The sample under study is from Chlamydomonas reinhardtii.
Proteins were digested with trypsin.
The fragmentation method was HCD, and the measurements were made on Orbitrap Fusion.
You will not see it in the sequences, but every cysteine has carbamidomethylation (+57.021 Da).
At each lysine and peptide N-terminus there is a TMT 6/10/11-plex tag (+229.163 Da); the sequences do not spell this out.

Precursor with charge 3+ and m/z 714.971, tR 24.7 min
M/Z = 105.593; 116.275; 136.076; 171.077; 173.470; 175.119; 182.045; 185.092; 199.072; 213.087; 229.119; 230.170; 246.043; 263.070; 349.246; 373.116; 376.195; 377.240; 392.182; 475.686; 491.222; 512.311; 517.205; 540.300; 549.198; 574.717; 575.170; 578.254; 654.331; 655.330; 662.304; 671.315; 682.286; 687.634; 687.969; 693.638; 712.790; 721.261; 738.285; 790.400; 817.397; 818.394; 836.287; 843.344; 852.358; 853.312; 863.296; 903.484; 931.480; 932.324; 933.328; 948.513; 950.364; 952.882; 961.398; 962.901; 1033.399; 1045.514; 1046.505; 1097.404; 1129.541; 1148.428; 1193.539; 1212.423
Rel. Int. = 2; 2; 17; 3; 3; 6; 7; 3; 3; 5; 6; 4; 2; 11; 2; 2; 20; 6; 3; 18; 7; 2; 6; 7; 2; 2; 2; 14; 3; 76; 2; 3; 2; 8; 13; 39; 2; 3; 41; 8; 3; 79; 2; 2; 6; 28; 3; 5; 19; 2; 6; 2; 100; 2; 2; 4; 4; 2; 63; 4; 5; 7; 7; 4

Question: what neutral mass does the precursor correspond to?
With 1.00728 as the proton mass, (m/z − 1.00728) × 3 = 2141.891 Da.

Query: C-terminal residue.
Arginine, written R.

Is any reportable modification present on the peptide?
Yes. What should be reported: oxidation on M7.

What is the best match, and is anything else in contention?
* FYDYLDM(+15.99)PDCSDSNR, probability 99%

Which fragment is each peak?
136.076 = imm Y, 175.119 = y1, 185.092 = int. PD-CO, 213.087 = int. PD, 229.119 = int. LD, 230.170 = tag ion, 263.070 = int. DM(+15.99), 349.246 = a1, 373.116 = int. PDC, 376.195 = y3, 377.240 = b1, 392.182 = int. DYL, 475.686 = y8²⁺, 491.222 = y4, 512.311 = a2, 540.300 = b2, 578.254 = y5, 655.330 = b3, 693.638 = p-CH4SO³⁺, 721.261 = y6-NH3, 738.285 = y6, 790.400 = a4, 818.394 = b4, 836.287 = y7-NH3, 853.312 = y7, 903.484 = a5, 931.480 = b5, 950.364 = y8, 1033.399 = y9-CH4SO, 1046.505 = b6, 1097.404 = y9, 1129.541 = b7-CH4SO, 1148.428 = y10-CH4SO, 1193.539 = b7, 1212.423 = y10

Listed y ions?
y1, y3, y4, y5, y6, y7, y8, y9 and y10.

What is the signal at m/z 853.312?
The ion at m/z 853.312 is y7, corresponding to the last 7 residues (DCSDSNR), charge 1+.

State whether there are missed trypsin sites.
Missed cleavages: none.